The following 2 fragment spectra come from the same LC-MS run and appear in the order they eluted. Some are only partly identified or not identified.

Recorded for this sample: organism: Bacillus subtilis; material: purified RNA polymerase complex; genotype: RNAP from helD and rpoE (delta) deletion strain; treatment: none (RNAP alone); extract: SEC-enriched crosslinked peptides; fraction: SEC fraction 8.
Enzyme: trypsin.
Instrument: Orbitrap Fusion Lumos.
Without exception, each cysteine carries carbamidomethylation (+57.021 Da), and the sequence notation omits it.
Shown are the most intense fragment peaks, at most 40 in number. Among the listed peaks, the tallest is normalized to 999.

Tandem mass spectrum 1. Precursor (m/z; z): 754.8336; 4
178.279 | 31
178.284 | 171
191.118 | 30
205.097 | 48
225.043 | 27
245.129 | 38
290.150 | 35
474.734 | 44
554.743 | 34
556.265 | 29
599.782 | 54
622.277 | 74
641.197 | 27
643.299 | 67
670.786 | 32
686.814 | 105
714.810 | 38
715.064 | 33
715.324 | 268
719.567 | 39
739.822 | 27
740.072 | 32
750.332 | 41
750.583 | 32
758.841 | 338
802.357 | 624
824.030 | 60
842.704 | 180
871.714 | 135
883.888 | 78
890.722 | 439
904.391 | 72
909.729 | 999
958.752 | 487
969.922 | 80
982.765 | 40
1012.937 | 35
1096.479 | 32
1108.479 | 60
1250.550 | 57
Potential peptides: {"AAFGGSGGRGSSSGGGYSSGSSSYGSGGRQSGSR": "90%"}
Mass error: +0.1 ppm; Share of listed intensity explained: 81%
Peak annotations:
m/z 205.097: internal FG
m/z 290.150: b3
m/z 474.734: y10²⁺
m/z 556.265: y11²⁺
m/z 599.782: y12²⁺
m/z 643.299: y13²⁺
m/z 686.814: y14²⁺
m/z 715.324: y15²⁺
m/z 750.332: precursor-H2O⁴⁺
m/z 750.583: precursor-NH3⁴⁺
m/z 758.841: y16²⁺
m/z 802.357: y17²⁺
m/z 842.704: y28³⁺
m/z 871.714: y29³⁺
m/z 883.888: y18²⁺
m/z 890.722: y30³⁺
m/z 909.729: y31³⁺
m/z 958.752: y32³⁺
m/z 1012.937: y22²⁺
m/z 1250.550: b16

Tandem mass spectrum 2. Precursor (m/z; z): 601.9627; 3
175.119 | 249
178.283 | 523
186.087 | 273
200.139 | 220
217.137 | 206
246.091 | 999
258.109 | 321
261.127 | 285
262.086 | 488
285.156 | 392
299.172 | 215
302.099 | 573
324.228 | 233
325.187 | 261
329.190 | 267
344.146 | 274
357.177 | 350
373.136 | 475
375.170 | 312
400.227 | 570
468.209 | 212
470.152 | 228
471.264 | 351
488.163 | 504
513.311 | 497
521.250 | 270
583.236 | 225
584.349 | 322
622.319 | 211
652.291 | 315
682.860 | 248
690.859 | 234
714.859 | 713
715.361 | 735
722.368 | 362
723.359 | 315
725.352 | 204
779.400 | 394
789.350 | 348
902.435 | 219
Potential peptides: {"MDKERSFLHHSFNR": "30%"}
Peak annotations:
m/z 175.119: y1
m/z 375.170: b3
m/z 715.361: y11²⁺
m/z 779.400: y12²⁺
m/z 902.435: precursor²⁺